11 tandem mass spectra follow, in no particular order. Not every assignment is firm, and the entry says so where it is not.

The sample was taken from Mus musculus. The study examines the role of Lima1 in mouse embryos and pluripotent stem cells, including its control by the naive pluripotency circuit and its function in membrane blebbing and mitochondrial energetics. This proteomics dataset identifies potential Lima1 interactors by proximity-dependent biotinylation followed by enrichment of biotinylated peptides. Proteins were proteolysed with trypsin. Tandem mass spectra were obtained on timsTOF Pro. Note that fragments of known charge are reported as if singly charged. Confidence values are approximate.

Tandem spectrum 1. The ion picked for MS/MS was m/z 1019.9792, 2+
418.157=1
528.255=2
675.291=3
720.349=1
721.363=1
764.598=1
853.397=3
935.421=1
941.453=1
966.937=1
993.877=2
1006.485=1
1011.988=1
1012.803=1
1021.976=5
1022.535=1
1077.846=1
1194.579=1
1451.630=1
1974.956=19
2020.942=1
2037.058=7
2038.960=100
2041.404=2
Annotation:
m/z 853.397: y_14²⁺
m/z 528.255: b_5
m/z 675.291: b_6
m/z 2038.960: p
First choice: AVYHGM(+15.99)PLM(+15.99)WTPGYLDR
Confidence: tentative, 60%

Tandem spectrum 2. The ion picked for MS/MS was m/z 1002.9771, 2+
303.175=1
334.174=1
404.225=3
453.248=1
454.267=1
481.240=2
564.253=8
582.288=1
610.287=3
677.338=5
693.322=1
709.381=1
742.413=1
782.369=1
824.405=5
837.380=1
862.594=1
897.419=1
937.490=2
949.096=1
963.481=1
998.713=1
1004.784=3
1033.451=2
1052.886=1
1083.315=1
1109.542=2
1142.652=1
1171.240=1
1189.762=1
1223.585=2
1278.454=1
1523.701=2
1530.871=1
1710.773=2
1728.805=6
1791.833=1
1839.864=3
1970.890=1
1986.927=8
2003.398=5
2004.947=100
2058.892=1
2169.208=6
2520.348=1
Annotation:
m/z 303.175: y_2
m/z 404.225: y_3
m/z 564.253: y_4
m/z 677.338: y_5
m/z 824.405: y_6
m/z 937.490: y_7
m/z 1109.542: y_9
m/z 1223.585: y_10
m/z 1728.805: y_15
m/z 334.174: b_3
m/z 481.240: b_4
m/z 610.287: b_5
m/z 782.369: b_7
m/z 1710.773: y_15-H2O
m/z 693.322: b_6-H2O
m/z 453.248: a_4
m/z 582.288: a_5
m/z 2004.947: p
First choice: YIGFETANGDIFIC(+57.02)TQR
Confidence: firm, 99%

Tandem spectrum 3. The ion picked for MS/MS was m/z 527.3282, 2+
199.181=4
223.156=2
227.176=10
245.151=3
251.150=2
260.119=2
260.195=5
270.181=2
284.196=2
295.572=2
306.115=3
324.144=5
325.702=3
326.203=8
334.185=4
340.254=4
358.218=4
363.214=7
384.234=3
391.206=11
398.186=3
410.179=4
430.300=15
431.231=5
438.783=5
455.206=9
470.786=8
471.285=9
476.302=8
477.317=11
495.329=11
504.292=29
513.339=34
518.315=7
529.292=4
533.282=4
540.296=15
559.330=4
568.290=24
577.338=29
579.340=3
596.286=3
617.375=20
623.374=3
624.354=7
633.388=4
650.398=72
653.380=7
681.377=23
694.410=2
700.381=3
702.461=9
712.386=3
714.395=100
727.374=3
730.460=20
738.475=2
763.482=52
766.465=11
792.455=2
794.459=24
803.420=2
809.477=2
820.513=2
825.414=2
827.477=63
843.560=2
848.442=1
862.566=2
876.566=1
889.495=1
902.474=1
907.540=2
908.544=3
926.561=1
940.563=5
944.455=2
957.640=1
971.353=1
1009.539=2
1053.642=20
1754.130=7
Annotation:
m/z 260.195: y_2
m/z 430.300: y_4
m/z 577.338: y_5
m/z 714.395: y_6
m/z 827.477: y_7
m/z 940.563: y_8
m/z 470.786: y_8²⁺
m/z 227.176: b_2
m/z 340.254: b_3
m/z 477.317: b_4
m/z 624.354: b_5
m/z 681.377: b_6
m/z 794.459: b_7
m/z 907.540: b_8
m/z 513.339: y_5-CH4SO
m/z 650.398: y_6-CH4SO
m/z 763.482: y_7-CH4SO
m/z 876.566: y_8-CH4SO
m/z 438.783: y_8-CH4SO²⁺
m/z 617.375: b_6-CH4SO
m/z 730.460: b_7-CH4SO
m/z 199.181: a_2
m/z 653.380: a_6
m/z 766.465: a_7
m/z 495.329: p-CH4SO²⁺
m/z 518.315: p-H2O²⁺
m/z 1053.642: p
m/z 284.196: internal-GLL
m/z 398.186: internal-IHM(+15.99)
m/z 431.231: internal-M(+15.99)GLL
m/z 455.206: internal-IHM(+15.99)G
m/z 471.285: y_8²⁺+i
First choice: LLIHM(+15.99)GLLK
Confidence: firm, 99%

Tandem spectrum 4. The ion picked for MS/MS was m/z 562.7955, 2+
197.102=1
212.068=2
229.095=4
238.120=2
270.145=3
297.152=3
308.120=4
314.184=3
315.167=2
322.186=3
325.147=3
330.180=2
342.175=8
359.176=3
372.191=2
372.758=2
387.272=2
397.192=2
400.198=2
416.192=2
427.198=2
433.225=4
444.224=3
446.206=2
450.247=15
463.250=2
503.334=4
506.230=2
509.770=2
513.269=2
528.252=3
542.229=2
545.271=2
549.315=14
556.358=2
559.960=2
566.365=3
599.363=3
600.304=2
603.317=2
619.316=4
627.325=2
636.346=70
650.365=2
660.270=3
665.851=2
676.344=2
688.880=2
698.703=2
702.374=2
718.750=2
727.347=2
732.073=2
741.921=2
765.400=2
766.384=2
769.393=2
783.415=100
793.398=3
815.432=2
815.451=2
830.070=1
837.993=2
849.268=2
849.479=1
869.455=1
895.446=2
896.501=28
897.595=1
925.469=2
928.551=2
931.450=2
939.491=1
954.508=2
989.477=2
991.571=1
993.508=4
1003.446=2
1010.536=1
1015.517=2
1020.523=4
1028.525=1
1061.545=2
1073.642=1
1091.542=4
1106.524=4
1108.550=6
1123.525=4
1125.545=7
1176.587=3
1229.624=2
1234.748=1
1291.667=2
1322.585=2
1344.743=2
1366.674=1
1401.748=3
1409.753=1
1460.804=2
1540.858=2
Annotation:
m/z 322.186: y_2
m/z 450.247: y_3
m/z 549.315: y_4
m/z 636.346: y_5
m/z 783.415: y_6
m/z 896.501: y_7
m/z 1010.536: y_8
m/z 229.095: b_2
m/z 342.175: b_3
m/z 433.225: y_3-NH3
m/z 619.316: y_5-NH3
m/z 765.400: y_6-H2O
m/z 766.384: y_6-NH3
m/z 993.508: y_8-NH3
m/z 212.068: b_2-NH3
m/z 325.147: b_3-NH3
m/z 314.184: a_3
m/z 315.167: internal-SVQ
First choice: NNLFSVQFR
Confidence: firm, 99%

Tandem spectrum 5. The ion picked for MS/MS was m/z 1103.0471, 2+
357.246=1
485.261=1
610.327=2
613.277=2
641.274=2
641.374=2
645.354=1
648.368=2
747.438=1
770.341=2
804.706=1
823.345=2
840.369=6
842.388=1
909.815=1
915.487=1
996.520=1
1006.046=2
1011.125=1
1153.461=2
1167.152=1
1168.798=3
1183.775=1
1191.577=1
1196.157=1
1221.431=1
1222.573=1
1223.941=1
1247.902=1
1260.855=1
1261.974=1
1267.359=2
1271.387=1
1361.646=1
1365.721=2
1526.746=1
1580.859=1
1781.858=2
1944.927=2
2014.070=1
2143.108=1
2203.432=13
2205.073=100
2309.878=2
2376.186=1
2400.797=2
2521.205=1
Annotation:
m/z 357.246: y_3
m/z 648.368: y_5
m/z 747.438: y_6
m/z 1365.721: y_11
m/z 1781.858: y_15
m/z 1944.927: y_16
m/z 641.274: b_5
m/z 840.369: b_7
m/z 823.345: b_7-NH3
m/z 613.277: a_5
m/z 2205.073: p
First choice: FLYGC(+57.02)QAPTIC(+57.02)FVYQPLK
Confidence: good, 90%

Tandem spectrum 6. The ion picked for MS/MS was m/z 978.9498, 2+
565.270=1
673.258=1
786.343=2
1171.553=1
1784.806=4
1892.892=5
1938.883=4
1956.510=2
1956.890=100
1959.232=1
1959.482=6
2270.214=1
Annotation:
m/z 565.270: y_5
m/z 1171.553: y_10
m/z 1784.806: y_15
m/z 673.258: b_6
m/z 786.343: b_7
m/z 1956.890: p
First choice: TAHSEM(+15.99)IGYWTVEFGGR
Confidence: good, 90%

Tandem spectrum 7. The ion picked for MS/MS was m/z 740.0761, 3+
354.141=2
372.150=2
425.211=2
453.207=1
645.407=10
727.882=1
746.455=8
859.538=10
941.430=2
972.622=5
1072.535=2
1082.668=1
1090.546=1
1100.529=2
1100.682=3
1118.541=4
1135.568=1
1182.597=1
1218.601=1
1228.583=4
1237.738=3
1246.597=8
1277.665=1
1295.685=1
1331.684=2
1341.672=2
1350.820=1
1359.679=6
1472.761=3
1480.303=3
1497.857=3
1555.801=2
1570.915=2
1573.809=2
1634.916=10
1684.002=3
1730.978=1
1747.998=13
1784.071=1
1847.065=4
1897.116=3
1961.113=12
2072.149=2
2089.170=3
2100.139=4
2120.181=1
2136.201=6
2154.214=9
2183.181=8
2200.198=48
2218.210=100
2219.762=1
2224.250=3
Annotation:
m/z 645.407: y_5
m/z 746.455: y_6
m/z 859.538: y_7
m/z 972.622: y_8
m/z 1100.682: y_9
m/z 1237.738: y_10
m/z 1350.820: y_11
m/z 1497.857: y_12
m/z 1634.916: y_13
m/z 1747.998: y_14
m/z 1847.065: y_15
m/z 1961.113: y_16
m/z 2089.170: y_17
m/z 372.150: b_3
m/z 1118.541: b_9
m/z 1246.597: b_10
m/z 1359.679: b_11
m/z 1472.761: b_12
m/z 1573.809: b_13
m/z 1082.668: y_9-H2O
m/z 1570.915: y_13-CH4SO
m/z 1684.002: y_14-CH4SO
m/z 1730.978: y_14-NH3
m/z 1897.116: y_16-CH4SO
m/z 2072.149: y_17-NH3
m/z 354.141: b_3-H2O
m/z 453.207: b_4-H2O
m/z 1100.529: b_9-H2O
m/z 1182.597: b_10-CH4SO
m/z 1228.583: b_10-H2O
m/z 1295.685: b_11-CH4SO
m/z 1341.672: b_11-H2O
m/z 727.882: b_12-H2O²⁺
m/z 1555.801: b_13-H2O
m/z 1090.546: a_9
m/z 1218.601: a_10
m/z 1331.684: a_11
m/z 2218.210: p
First choice: EQNVLHM(+15.99)LHQILTPFLLR
Confidence: firm, 99%

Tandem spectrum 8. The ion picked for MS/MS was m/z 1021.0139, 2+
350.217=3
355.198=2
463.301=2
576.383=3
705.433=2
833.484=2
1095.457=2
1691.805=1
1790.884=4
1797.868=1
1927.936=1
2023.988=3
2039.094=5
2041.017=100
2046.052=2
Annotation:
m/z 1095.457: y_8
m/z 1691.805: y_13
m/z 1790.884: y_14
m/z 1927.936: y_15
m/z 350.217: b_3
m/z 463.301: b_4
m/z 576.383: b_5
m/z 705.433: b_6
m/z 833.484: b_7
m/z 1797.868: b_14
m/z 355.198: y_3-H2O
m/z 2041.017: p
First choice: IHVLLEQLC(+57.02)HYFDEPK
Confidence: firm, 99%

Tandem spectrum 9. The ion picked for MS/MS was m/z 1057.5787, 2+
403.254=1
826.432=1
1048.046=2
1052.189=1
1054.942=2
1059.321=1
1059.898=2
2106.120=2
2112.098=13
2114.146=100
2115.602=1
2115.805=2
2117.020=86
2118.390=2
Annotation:
m/z 2114.146: p
First choice: YLYFHLQQQHLIELIR
Confidence: tentative, 60%

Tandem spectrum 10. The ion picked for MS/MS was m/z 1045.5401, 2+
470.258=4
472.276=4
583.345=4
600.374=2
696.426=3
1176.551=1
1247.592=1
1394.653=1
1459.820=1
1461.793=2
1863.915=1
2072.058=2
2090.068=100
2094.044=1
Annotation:
m/z 472.276: y_4
m/z 600.374: y_5
m/z 1176.551: y_10
m/z 1247.592: y_11
m/z 1394.653: y_12
m/z 1863.915: y_17
m/z 470.258: b_5
m/z 583.345: b_6
m/z 696.426: b_7
m/z 2090.068: p
First choice: ILGADLIFAC(+57.02)GETEKPEVK
Confidence: good, 90%

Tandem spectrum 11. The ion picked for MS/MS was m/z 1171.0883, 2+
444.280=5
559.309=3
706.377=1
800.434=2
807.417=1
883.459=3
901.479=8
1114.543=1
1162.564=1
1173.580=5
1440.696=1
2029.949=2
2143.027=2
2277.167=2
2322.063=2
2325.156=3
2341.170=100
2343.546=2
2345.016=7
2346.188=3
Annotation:
m/z 444.280: y_4
m/z 559.309: y_5
m/z 706.377: y_6
m/z 807.417: y_7
m/z 1114.543: y_10
m/z 1440.696: y_13
m/z 2029.949: y_18
m/z 2143.027: y_19
m/z 800.434: b_7
m/z 901.479: b_8
m/z 883.459: b_8-H2O
m/z 1162.564: p-NH3²⁺
m/z 2341.170: p
First choice: VVLNM(+15.99)NLTPTQGSYTFDPVTK
Confidence: good, 90%